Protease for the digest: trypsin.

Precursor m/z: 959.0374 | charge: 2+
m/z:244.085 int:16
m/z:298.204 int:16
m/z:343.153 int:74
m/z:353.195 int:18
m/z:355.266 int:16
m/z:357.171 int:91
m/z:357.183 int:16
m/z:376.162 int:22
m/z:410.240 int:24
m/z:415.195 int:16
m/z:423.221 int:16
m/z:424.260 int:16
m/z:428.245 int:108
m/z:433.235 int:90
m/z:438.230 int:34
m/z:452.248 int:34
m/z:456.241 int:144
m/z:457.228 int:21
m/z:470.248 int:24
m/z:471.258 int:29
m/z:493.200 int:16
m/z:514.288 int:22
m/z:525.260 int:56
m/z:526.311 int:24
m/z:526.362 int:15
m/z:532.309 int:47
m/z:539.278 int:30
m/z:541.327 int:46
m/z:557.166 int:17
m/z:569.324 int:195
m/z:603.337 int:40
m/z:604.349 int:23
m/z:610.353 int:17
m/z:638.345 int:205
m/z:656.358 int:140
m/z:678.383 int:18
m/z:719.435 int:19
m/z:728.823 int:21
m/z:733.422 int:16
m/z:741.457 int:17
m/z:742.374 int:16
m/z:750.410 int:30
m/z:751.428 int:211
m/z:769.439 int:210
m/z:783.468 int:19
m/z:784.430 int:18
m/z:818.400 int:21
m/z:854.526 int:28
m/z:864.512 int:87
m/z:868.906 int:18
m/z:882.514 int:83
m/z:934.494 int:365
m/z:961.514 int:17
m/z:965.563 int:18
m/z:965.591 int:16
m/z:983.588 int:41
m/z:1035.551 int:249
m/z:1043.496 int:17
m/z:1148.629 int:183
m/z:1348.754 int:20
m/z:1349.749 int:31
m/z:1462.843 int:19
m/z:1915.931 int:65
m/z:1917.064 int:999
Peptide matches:
1. LGADVLSIITPSFAVASQK, 99%
Modified residues: none | Chemical formula: C87H145N21O27 | Theoretical neutral mass: 1916.0619 Da | Mass error: -0.9 ppm | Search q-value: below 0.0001
Peaks accounted for: b4 357.17, a5 428.25, y4 433.24, b5-H2O 438.23, b5 456.24, y5-H2O 514.29, y5 532.31, a6 541.33, b6 569.32, y6 603.34, b7-H2O 638.35, b7 656.36, y7 750.41, b8-H2O 751.43, b8 769.44, a9 854.53, b9-H2O 864.51, b9 882.51, y9 934.49, b10-H2O 965.56, b10 983.59, y10 1035.55, y11 1148.63, y13 1348.75, y13 13C 1349.75, p 1917.06